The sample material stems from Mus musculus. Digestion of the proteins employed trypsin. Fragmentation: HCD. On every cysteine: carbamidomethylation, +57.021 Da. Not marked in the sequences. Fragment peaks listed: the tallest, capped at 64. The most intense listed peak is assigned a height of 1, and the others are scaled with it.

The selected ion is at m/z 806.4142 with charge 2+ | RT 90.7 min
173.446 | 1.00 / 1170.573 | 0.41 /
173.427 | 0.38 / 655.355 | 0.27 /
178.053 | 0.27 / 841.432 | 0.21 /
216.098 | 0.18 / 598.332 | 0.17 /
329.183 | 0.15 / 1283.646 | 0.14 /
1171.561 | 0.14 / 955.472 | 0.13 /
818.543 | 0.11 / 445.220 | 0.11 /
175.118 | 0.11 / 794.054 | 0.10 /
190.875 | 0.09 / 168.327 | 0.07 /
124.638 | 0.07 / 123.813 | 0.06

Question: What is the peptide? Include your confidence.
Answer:
- SQLISQNWGPATGPR: 0.99

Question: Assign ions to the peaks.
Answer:
175.118,y(1)
216.098,b(2)
329.183,b(3)
598.332,y(6)
655.355,y(7)
841.432,y(8)
955.472,y(9)
1170.573,y(11)
1283.646,b(12)

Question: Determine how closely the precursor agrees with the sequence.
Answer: The calculated m/z is 806.4155, so the error is -1.6 ppm.

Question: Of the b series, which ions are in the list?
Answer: b2, b3 and b12.